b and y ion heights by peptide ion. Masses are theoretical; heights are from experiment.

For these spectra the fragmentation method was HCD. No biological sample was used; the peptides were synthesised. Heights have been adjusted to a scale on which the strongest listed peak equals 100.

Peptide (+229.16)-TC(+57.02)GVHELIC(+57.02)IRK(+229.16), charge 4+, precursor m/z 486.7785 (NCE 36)
323.234	2	y3^2
331.218	6	b1
376.276	46	y1
392.702	18	b5^2
403.249	6	y4^2
433.259	36	y8^3
457.224	24	b6^2
459.791	15	y5^2
491.249	13	b2
513.766	14	b7^2
516.333	54	y6^2
538.632	3	y11^3
548.270	59	b3
570.308	4	b8^2
580.855	100	y7^2
647.338	63	b4
649.384	44	y8^2
727.429	5	y10^2

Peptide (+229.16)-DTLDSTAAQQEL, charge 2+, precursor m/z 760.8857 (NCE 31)
132.102	23	y1
261.145	7	y2
345.197	11	b1
389.203	17	y3
446.245	8	b2
559.329	23	b3
674.356	70	b4
862.436	59	b6
933.473	100	b7
1004.510	95	b8
1132.568	46	b9
1260.627	8	b10

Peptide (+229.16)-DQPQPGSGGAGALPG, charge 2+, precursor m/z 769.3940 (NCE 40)
173.092	75	y2
286.176	3	y3
345.197	17	b1
473.256	42	b2
570.308	12	b3
698.367	100	b4
852.441	5	b6
939.473	5	b7
996.495	2	b8
1053.516	4	b9
1124.553	2	b10
1181.575	7	b11
1252.612	5	b12

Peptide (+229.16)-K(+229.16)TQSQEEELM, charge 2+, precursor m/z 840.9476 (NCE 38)
150.058	9	y1
263.142	7	y2
516.316	33	b5^2
580.837	73	b6^2
587.428	12	b1
645.359	100	b7^2
709.880	83	b8^2
766.422	7	b9^2
816.534	6	b3
903.566	5	b4
1031.625	5	b5
1160.668	4	b6
1289.710	4	b7
1418.753	2	b8

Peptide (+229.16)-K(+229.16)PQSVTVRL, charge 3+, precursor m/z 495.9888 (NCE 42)
132.102	12	y1
288.203	12	y2
294.218	100	b1^2
342.744	7	b2^2
387.271	11	y3
406.773	40	b3^2
450.289	84	b4^2
488.319	21	y4
499.824	50	b5^2
550.347	55	b6^2
587.428	34	b1
599.882	23	b7^2
674.420	27	y6
802.478	16	y7
899.531	83	y8

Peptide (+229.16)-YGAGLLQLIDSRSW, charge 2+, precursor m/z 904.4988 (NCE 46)
205.097	14	y1
292.129	31	y2
393.234	29	b1
448.230	6	y3
450.255	27	b2
521.292	25	b3
535.262	100	y4
578.314	66	b4
650.289	5	y5
691.398	70	b5
804.482	27	b6
876.457	3	y7
932.540	20	b7
1045.624	5	b8
1117.600	3	y9

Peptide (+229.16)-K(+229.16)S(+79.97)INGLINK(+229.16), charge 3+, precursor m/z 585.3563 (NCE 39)
294.218	34	b1^2
302.205	3	y3^2
376.276	65	y1
377.717	28	b2^2
490.319	100	y2
491.280	9	b4^2
519.791	13	b5^2
576.333	11	b6^2
587.428	11	b1
603.403	60	y3
632.875	4	b7^2
716.487	12	y4
773.508	24	y5
887.551	22	y6
1000.635	8	y7

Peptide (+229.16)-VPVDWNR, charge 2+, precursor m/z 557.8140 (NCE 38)
175.119	42	y1
289.162	5	y2
329.239	100	b1
393.698	2	y6^2
426.291	3	b2
475.241	99	y3
525.360	9	b3
590.268	5	y4
640.387	49	b4
689.337	3	y5
786.389	58	y6
826.466	3	b5

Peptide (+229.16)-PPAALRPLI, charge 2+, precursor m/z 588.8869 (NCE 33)
132.102	2	y1
245.186	3	y2
327.223	5	b1
342.239	29	y3
418.271	100	b6^2
466.798	3	b7^2
495.313	8	b3
498.340	3	y4
523.340	28	b8^2
566.350	28	b4
611.424	4	y5
679.434	14	b5
682.461	4	y6
835.535	5	b6
850.551	48	y8

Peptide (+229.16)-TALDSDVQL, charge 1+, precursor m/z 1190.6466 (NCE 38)
331.218	41	b1
402.255	58	b2
515.339	22	b3
630.366	65	b4
717.398	10	b5
832.425	100	b6
931.493	12	b7
1059.552	7	b8

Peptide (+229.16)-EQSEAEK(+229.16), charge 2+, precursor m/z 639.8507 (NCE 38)
359.213	100	b1
376.276	89	y1
487.271	38	b2
505.318	36	y2
574.303	24	b3
576.355	44	y3
703.346	33	b4
705.398	24	y4
774.383	38	b5
792.430	45	y5
903.426	83	b6
920.489	50	y6

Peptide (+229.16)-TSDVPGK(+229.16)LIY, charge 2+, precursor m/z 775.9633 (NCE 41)
331.218	8	b1
418.250	5	b2
533.277	100	b3
572.342	20	b7^2
628.884	9	b8^2
632.345	24	b4
685.426	4	b9^2
729.398	2	b5
765.507	3	y4
786.419	3	b6
822.529	3	y5
919.581	24	y6
1018.650	5	y7
1220.709	1	y9

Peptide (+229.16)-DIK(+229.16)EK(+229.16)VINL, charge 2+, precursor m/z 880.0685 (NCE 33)
246.145	3	y2
345.197	19	b1
458.281	6	b2
651.431	36	y7^2
700.958	74	b6^2
707.974	100	y8^2
757.500	97	b7^2
814.521	74	b8^2
815.539	40	b3
944.582	18	b4
1301.840	7	b5
1400.908	3	b6
1414.940	6	y8

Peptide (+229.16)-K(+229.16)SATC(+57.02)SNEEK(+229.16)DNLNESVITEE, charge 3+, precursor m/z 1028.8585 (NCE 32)
148.060	12	y1
277.103	27	y2
373.252	4	b3^2
378.151	58	y3
423.776	8	b4^2
491.235	27	y4
503.791	12	b5^2
547.307	8	b6^2
587.428	15	b1
604.329	15	b7^2
668.850	27	b8^2
733.372	23	b9^2
846.545	4	b4
912.000	23	b10^2
969.514	69	b11^2
1006.576	4	b5
1026.535	35	b12^2
1083.077	35	b13^2
1140.099	46	b14^2
1204.620	50	b15^2
1207.651	4	b7
1248.136	88	b16^2
1297.670	100	b17^2
1336.693	4	b8
1354.212	50	b18^2
1404.736	4	b19^2
1465.736	8	b9